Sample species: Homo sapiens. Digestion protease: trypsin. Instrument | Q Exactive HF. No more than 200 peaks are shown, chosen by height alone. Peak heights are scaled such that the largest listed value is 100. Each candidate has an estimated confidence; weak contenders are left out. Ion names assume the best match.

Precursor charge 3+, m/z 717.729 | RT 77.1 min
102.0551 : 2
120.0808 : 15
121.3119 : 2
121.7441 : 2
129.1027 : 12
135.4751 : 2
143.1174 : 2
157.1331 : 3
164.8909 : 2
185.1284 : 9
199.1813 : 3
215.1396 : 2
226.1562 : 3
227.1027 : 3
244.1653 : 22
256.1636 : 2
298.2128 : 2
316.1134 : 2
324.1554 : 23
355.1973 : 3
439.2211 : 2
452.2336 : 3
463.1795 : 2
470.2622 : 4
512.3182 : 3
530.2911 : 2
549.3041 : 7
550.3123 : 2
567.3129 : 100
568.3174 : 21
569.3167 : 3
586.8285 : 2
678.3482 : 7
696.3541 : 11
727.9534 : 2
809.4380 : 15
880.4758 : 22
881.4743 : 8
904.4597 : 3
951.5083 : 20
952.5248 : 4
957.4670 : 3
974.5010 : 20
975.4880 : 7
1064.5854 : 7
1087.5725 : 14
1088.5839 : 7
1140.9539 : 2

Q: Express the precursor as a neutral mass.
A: The neutral mass is 2150.165 Da, from (m/z − 1.00728) × 3.

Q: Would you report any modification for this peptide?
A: The answer is no.

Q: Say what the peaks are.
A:
immonium E: 102.06
immonium F: 120.08
y1-H2O: 129.10
a2: 143.12
int(AI-CO): 157.13
int(AI): 185.13
y2-H2O: 226.16
int(EP): 227.10
y2: 244.17
int(LAA): 256.16
int(AIL): 298.21
int(DEA): 316.11
int(EPP): 324.16
y3-H2O: 355.20
b8^2+: 452.23
int(FDEA): 463.18
y4: 470.26
b5: 512.32
y5-H2O: 549.30
y5-H2O isotope: 550.31
y5: 567.31
y5 isotope: 568.32
y5 2nd isotope: 569.32
y6-H2O: 678.35
y6: 696.35
y7: 809.44
y8: 880.48
y8 isotope: 881.47
y9: 951.51
b9-NH3: 957.47
b9: 974.50
y10: 1064.59
b10: 1087.57
b10 isotope: 1088.58

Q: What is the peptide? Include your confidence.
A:
#1 GLKNVFDEAILAALEPPEPK (very high, 99%)

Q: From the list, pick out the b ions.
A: b5, b8, b9 and b10.